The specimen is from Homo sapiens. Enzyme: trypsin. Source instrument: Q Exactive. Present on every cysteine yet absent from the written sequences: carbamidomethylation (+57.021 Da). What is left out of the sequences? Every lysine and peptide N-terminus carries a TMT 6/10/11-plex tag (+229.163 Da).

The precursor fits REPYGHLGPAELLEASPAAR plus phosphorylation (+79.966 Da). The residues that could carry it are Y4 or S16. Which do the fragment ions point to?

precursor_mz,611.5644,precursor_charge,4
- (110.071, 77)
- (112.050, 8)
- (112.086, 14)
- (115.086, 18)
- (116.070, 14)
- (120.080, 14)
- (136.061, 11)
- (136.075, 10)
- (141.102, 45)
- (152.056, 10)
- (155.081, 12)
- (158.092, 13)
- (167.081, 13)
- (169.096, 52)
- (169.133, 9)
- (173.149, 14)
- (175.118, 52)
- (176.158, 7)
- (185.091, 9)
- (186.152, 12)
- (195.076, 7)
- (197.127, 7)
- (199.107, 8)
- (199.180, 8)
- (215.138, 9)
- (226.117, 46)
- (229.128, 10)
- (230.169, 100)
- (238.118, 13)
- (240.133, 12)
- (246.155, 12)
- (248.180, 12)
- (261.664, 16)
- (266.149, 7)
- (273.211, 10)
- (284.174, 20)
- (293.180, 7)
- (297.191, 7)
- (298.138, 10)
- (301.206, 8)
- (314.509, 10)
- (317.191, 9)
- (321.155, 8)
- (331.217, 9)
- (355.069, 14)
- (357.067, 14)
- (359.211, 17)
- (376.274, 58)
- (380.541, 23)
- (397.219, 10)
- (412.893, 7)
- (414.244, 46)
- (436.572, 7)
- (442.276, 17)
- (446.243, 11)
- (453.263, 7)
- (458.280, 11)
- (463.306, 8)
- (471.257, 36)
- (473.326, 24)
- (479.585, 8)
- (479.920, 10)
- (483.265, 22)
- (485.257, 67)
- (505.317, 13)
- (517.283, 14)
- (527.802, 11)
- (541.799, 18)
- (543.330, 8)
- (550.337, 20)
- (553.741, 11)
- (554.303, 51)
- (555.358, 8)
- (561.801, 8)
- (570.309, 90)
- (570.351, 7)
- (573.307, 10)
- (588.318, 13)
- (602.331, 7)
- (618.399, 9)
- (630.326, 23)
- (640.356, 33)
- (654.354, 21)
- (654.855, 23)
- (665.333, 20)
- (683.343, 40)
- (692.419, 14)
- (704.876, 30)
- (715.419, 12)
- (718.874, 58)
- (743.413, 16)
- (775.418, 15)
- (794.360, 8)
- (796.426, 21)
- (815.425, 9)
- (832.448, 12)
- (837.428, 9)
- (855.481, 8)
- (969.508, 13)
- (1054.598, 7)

The assignment to S16 agrees with b6^2+ at 485.257, b8^2+ at 570.309 and b11^2+ at 718.874, while the assignment to Y4 does not. With the modification at S16, the peptide reads REPYGHLGPAELLEAS[+79.9663]PAAR.

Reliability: firm
Peak annotations:
110.071 → Imm-H
112.086 → Imm-R-17
136.075 → Imm-Y
158.092 → y1-17
175.118 → y1
226.117 → int. GPA
229.128 → y2-17
230.169 → whole tag
240.133 → int. PAA
246.155 → y2
298.138 → int. PAE
317.191 → y3
380.541 → b8^3+
397.219 → y4-17
412.893 → b9^3+
414.244 → y4
436.572 → b10^3+
479.585 → b11^3+
479.920 → b11^3+ isotope
483.265 → y5-98
485.257 → b6^2+
517.283 → b12^3+
541.799 → b7^2+
554.303 → y6-98
561.801 → b8-17^2+
570.309 → b8^2+
654.354 → b10^2+
654.855 → b10^2+ isotope
683.343 → y7-98
718.874 → b11^2+
796.426 → y8-98
815.425 → b5-17
832.448 → b5
969.508 → b6